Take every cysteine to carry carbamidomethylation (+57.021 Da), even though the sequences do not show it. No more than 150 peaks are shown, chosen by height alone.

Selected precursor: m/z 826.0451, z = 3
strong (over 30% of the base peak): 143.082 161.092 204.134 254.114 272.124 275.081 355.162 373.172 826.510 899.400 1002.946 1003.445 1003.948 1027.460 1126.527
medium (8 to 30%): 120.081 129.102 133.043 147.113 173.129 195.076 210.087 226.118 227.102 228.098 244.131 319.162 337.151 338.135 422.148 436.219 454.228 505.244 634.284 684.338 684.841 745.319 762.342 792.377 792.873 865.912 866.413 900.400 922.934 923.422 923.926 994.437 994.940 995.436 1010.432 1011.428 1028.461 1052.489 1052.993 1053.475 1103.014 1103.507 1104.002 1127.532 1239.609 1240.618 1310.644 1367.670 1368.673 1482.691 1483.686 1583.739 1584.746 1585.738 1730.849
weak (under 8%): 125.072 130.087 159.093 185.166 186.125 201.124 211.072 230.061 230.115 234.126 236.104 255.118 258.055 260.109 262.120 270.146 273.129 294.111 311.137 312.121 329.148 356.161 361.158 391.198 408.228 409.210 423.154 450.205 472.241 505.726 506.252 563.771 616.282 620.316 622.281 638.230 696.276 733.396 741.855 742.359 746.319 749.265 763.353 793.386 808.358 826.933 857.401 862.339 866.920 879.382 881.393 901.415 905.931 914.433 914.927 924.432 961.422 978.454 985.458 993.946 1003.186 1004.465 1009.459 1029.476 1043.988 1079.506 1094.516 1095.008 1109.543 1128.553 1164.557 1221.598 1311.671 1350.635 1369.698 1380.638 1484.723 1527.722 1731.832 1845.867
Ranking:
1. (+42.01)-TQTVCNFTDGALVQHQEWDGK (confidence 0.85)
Modifications: acetylation on the N-terminus | Formula: C106H158N30O37S | Matched intensity: 69% | Observed mass: 2475.113 Da | Order taken from the database: T1-Q2
Annotation:
F immonium: 120.081
y1-H2O+: 129.102
y1-NH3+: 130.087
C(cam) immonium: 133.043
y1+: 147.113
W immonium: 159.093
int. TV-CO: 173.129
y2-H2O+: 186.125
int. TV: 201.124
y2+: 204.134
int. QT: 230.115
int. NF-CO: 234.126
a2+: 244.131
b2-H2O+: 254.114
b2-H2O+ isotope: 255.118
int. VC: 260.109
int. NF: 262.120
b2+: 272.124
b2+ isotope: 273.129
int. CN: 275.081
y3+: 319.162
b3-H2O+: 355.162
b3-H2O+ isotope: 356.161
int. TVC: 361.158
b3+: 373.172
int. CNF: 422.148
int. CNF isotope: 423.154
y7++: 450.205
b4-H2O+: 454.228
b4+: 472.241
y4+: 505.244
y8-NH3++: 505.726
y9++: 563.771
y5-H2O+: 616.282
y10++: 620.316
y5+: 634.284
y12++: 684.338
y12++ isotope: 684.841
y13++: 741.855
y13++ isotope: 742.359
y6-NH3+: 745.319
y6-NH3+ isotope: 746.319
y6+: 762.342
y14++: 792.377
y14++ isotope: 792.873
y15-NH3++: 857.401
y15++: 865.912
y15++ isotope: 866.413
y15++ 2nd isotope: 866.920
y7-H2O+: 881.393
y7+: 899.400
y7+ isotope: 900.400
y16++: 922.934
y17-H2O++: 993.946
b8+: 994.437
b8+ isotope: 995.436
y17++: 1002.946
y17++ isotope: 1003.445
y17++ 2nd isotope: 1003.948
y8-H2O+: 1009.459
y8-NH3+: 1010.432
y8-NH3+ isotope: 1011.428
y8+: 1027.460
y8+ isotope: 1028.461
y18++: 1052.489
y18++ isotope: 1052.993
y19++: 1103.014
y19++ isotope: 1103.507
y19++ 2nd isotope: 1104.002
y9+: 1126.527
y9+ isotope: 1127.532
y10-H2O+: 1221.598
y10+: 1239.609
y10+ isotope: 1240.618
y11+: 1310.644
y12-NH3+: 1350.635
y12+: 1367.670
y12+ isotope: 1368.673
y13+: 1482.691
y13+ isotope: 1483.686
y14+: 1583.739
y14+ isotope: 1584.746
y14+ 2nd isotope: 1585.738

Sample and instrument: The material is from Homo sapiens. Experimental condition: strain: A431; treatment: BH3-mimetic cocktail (ABT-737 plus S63845); dose: 2.5 µM ABT-737, 0.5 µM S63845. Proteolysis: trypsin. MS2 spectra: HCD, acquired on Orbitrap Eclipse.